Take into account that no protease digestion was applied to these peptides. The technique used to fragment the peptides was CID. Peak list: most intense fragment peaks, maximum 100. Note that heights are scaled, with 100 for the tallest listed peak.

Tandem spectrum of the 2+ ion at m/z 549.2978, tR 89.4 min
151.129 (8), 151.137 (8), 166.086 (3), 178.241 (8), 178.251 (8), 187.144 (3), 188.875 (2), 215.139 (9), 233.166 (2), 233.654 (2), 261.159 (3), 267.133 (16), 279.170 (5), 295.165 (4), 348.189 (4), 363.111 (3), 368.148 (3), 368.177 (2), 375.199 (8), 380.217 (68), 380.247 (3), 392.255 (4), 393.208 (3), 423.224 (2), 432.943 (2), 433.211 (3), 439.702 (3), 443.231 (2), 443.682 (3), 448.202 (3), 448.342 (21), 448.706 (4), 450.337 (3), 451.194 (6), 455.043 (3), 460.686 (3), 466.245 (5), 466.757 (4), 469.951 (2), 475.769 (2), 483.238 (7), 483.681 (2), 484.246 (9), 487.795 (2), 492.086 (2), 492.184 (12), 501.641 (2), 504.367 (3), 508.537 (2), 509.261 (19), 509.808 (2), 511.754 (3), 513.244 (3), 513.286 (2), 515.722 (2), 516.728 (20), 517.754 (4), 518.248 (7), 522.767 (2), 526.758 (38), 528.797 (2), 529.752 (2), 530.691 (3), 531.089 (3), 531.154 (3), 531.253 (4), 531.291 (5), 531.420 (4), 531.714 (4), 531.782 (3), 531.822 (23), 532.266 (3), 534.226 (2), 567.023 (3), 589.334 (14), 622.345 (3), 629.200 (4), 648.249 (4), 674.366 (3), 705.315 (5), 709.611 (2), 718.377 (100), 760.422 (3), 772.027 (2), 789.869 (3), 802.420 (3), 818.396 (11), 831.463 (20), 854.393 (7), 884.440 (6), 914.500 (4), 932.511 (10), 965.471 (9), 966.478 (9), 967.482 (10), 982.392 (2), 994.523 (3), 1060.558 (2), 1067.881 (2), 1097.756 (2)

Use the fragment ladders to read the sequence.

The precursor has m/z 549.2978 and charge 2+, which gives a neutral mass of 1096.581 Da.

Start at 19.018 (water plus a proton) and follow the y series from the C-terminus:
y1 166.086: +147.068 = F
y2 267.133: +101.047 = T
y3 380.217: +113.084 = L/I
y4 509.261: +129.044 = E
y5 622.345: +113.084 = L/I
From the final y ion to the whole peptide (MH+): 475.24 = unidentified residues

b ions: N-terminus first, starting mass one proton (1.007):
b2 261.159: +260.152 = possibly F + L/I
b3 348.189: +87.030 = S
b5 589.334: +241.145 = possibly L/I + Q
b6 718.377: +129.043 = E
b7 831.463: +113.086 = L/I
b8 932.511: +101.048 = T
From the last b ion to the whole peptide (MH+, less water): 147.07 = F

Across the two ladders, b 348.189 to the complement of y 622.345: 128.06 = Q

Reading, N- to C-terminus: <260.152>SQLELTF (unresolved stretches are given as masses). L = Leu or Ile.

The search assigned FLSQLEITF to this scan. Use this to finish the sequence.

260.152 = FL (calculated 260.152)
The whole peptide comes to 1096.580 Da, against 1096.581 measured.

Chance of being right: 95%
Peak identities: 166.086 [y(1)]; 233.166 [a(2)]; 261.159 [b(2)]; 267.133 [y(2)]; 348.189 [b(3)]; 380.217 [y(3)]; 509.261 [y(4)]; 589.334 [b(5)]; 622.345 [y(5)]; 718.377 [b(6)]; 831.463 [b(7)]; 914.500 [b(8)-18]; 932.511 [b(8)]